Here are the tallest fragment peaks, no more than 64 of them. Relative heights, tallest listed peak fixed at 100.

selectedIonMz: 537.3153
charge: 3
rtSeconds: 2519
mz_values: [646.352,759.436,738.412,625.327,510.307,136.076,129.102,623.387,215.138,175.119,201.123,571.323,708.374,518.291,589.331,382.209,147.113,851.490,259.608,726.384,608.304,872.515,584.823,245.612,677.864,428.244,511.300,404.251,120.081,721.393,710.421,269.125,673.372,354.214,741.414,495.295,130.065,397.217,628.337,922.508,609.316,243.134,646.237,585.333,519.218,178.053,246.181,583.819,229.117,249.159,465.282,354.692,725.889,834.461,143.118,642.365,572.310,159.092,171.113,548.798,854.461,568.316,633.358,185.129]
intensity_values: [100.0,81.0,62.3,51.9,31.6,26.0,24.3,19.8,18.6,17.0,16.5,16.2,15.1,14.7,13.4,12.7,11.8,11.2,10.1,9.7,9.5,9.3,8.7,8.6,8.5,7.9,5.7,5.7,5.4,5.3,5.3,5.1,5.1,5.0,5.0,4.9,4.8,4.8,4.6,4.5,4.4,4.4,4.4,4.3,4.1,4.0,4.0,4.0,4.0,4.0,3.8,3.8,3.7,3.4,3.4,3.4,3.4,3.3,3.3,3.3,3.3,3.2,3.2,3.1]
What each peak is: y1-H2O 129.102, internal-LG-CO 143.118, y1 147.113, internal-LG 171.113, a2 201.123, b2 229.117, y2 246.181, internal-PGN 269.125, internal-PGNI 382.209, internal-KPGN 397.217, y4 404.251, y9-NH3++ 428.244, internal-PGNIL 495.295, b10++ 511.300, y5 518.291, y6-H2O 571.323, y6-NH3 572.310, y6 589.331, b6-NH3 608.304, b6 625.327, y7-H2O 628.337, y7 646.352, a7 710.421, b7-NH3 721.393, b7 738.412, y8-H2O 741.414, y8 759.436, b8-NH3 834.461, b8 851.490, y9 872.515
Possible sequences:
- DIKPGNILLGANGTVK | 99%
Molecular formula: C71H124N20O22
Monoisotopic mass: 1608.9199 Da
Precursor mass error: +2.6 ppm
Intensity explained: 66%
Bond coverage: 10 of 15
Source protein: non-specific serine/threonine protein kinase (RAM_04045, A0A9R0NRK0)
Residues: 140-155
Neutral mass: 1608.924 Da
Residues whose order the peaks leave open: D1-I2, K3-N6, G13-T14

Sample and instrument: The specimen is from Amycolatopsis mediterranei S699. Conditions of this sample: material: cells. Proteins were proteolysed with trypsin. Instrument: Q Exactive.